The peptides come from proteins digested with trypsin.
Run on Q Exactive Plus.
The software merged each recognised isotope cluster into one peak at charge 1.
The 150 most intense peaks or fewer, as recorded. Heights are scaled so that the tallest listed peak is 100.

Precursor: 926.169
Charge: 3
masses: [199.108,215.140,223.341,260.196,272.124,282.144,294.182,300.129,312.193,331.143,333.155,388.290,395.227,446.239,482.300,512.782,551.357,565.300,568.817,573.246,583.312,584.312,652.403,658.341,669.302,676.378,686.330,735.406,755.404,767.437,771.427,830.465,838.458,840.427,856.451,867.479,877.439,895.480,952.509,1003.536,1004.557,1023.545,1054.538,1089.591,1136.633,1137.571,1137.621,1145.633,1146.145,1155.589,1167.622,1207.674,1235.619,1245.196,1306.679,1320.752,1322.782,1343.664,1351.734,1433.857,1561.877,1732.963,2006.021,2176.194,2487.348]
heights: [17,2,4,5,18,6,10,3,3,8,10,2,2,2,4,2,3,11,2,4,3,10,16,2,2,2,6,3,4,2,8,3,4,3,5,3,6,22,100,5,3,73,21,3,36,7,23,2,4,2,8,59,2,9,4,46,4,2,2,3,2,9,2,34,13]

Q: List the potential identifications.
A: TSTPTLGIC[+57.0215]LGNQILALAGGADTYKLK [firm, 99%]

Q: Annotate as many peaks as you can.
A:
internal-TP: 199.108
internal-TL: 215.140
y2: 260.196
b3-H2O: 272.124
internal-PTL-H2O: 294.182
internal-GNQ: 300.129
internal-PTL: 312.193
internal-GIC[+57.0215]: 331.143
y3: 388.290
internal-PTLGI: 482.300
y4: 551.357
y11++: 568.817
b6-H2O: 583.312
y5: 652.403
b7: 658.341
y6: 767.437
b8: 771.427
y7: 838.458
y8: 895.480
y9: 952.509
y19++: 1003.536
y10: 1023.545
y11: 1136.633
y12: 1207.674
b26-H2O++: 1306.679
y13: 1320.752
b13: 1343.664
y14: 1433.857
y15: 1561.877
y17: 1732.963
y21: 2176.194
y24: 2487.348